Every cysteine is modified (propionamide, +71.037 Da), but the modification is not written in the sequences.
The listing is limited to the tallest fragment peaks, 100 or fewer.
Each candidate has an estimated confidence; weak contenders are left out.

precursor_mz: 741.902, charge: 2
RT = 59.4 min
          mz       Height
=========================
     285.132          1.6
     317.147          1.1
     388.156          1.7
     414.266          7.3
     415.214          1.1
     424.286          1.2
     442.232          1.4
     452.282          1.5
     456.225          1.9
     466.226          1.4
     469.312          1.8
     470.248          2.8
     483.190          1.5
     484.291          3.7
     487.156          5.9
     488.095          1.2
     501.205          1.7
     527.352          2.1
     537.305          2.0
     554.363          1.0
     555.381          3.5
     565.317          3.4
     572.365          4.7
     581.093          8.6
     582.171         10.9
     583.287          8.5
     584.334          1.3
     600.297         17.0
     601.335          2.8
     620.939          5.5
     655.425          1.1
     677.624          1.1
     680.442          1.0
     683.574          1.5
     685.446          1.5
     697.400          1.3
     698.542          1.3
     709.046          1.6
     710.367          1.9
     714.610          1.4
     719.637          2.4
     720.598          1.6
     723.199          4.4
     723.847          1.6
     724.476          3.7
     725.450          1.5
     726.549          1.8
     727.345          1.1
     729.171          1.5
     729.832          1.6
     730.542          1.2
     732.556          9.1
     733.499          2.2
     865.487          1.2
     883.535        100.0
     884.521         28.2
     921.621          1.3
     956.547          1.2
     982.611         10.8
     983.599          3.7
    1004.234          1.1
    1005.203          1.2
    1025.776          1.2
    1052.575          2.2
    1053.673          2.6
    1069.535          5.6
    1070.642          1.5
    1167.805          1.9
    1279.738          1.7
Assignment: LN[+0.9840]SNAVPMQLPIGK (confidence 45%) / LNSN[+0.9840]AVPMQLPIGK (confidence 20%)
Measured neutral mass: 1481.789 Da
Marked peaks for the first candidate:
414.266,y4
452.282,internal-QLPI
456.225,internal-VPMQ
470.248,internal-PMQL
527.352,y5
583.287,b6-NH3
584.334,y11++
600.297,b6
655.425,y6
883.535,y8
982.611,y9
983.599,y9 iso1
1069.535,b10

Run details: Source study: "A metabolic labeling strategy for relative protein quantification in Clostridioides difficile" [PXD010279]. The sample material stems from Clostridioides difficile 630. Conditions of this sample: strain: 630Δerm; material: cells; extract: cytosolic protein fraction; medium: brain heart infusion (BHI) complex medium; time: late exponential phase; internal standard: 15N-labelled cells grown on 15N-CDCM. For digestion, trypsin was used. Instrument: LTQ Orbitrap Velos, CID.